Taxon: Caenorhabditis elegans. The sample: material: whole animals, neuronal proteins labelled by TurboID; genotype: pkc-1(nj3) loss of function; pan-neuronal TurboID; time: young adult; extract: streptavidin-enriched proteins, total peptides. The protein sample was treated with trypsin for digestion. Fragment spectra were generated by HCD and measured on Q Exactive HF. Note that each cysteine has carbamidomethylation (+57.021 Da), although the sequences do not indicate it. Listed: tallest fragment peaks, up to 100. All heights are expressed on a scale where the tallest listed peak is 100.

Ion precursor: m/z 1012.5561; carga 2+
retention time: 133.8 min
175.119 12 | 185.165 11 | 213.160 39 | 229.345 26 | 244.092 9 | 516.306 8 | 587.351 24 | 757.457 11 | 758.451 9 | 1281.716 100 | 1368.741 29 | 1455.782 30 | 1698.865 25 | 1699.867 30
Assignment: VLIGGESSPEGLQAVAELVR - 0.90
Mods: none | Formula: C88H150N24O30 | Mass error: +1.3 ppm | Cleavages seen: 8 of 19 | Measured neutral mass: 2023.098 Da | Order taken from the database: V1-L2, G4-E6, P9-Q13, A14-V15, A16-V19
Assigned peaks: 175.119 [y1], 185.165 [a2], 213.160 [b2], 244.092 [internal GGE], 587.351 [y5], 757.457 [y7], 1281.716 [y12], 1368.741 [y13], 1455.782 [y14], 1698.865 [y17], 1699.867 [y17 isotope]